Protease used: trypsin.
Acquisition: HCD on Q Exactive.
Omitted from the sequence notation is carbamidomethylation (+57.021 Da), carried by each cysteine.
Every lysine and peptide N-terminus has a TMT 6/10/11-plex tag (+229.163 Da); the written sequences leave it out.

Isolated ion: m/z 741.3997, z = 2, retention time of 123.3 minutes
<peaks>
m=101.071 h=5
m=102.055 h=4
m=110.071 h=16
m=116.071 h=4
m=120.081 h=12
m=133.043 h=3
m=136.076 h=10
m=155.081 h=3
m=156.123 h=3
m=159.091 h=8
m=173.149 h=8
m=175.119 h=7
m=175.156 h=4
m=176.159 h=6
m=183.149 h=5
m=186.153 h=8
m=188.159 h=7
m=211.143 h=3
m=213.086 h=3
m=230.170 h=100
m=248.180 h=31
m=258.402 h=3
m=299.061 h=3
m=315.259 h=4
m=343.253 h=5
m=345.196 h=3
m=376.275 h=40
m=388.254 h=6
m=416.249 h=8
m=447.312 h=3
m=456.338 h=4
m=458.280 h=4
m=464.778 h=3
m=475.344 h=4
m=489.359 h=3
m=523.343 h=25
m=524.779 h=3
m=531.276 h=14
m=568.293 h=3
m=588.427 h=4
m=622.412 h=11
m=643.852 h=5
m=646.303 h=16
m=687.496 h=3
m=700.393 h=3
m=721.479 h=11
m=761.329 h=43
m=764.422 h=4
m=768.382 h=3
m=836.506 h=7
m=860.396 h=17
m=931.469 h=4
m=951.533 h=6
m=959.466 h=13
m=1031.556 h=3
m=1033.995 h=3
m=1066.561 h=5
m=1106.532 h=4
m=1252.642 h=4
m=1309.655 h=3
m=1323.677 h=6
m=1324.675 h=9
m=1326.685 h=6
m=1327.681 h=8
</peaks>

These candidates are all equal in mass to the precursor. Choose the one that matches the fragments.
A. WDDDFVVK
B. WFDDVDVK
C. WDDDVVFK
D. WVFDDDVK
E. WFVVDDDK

WDDDVVFK, labeled C.

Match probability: 90%
Assignments: 376.275 is y1, 523.343 is y2, 622.412 is y3, 721.479 is y4, 836.506 is y5, 951.533 is y6, 1066.561 is y7, 416.249 is b1, 531.276 is b2, 646.303 is b3, 761.329 is b4, 860.396 is b5, 959.466 is b6, 1106.532 is b7, 524.779 is y7-H2O++, 388.254 is a1, 931.469 is a6, 120.081 is immonium F, 159.091 is immonium W, 230.170 is whole tag